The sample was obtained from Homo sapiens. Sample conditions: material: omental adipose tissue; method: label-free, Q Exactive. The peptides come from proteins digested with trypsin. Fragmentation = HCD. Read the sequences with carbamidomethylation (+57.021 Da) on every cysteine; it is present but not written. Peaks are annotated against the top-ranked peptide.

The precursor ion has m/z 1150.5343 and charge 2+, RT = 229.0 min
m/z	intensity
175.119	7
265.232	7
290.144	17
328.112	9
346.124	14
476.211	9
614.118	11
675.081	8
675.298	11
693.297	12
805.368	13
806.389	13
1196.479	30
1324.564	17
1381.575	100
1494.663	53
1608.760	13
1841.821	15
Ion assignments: y1 175.119; y2 290.144; y4 476.211; y7 805.368; y11 1324.564; y12 1381.575; y13 1494.663; y16 1841.821; b3 346.124; b6 693.297; b7 806.389; b3-H2O 328.112; b6-H2O 675.298
Interpretation: N(deam)TEISFILGQEFDEVTADDR, 0.99
Mods: deamidation on N1; Elemental formula: C99H150N24O39; Theoretical neutral mass: 2299.0492 Da; Precursor error: +2.1 ppm; From protein: Fatty acid-binding protein, adipocyte (FABP4, P15090); Taxon: Homo sapiens; Residues whose order the peaks leave open: N1-E3, S5-F6, Q10-D13, E14-T16, A17-D18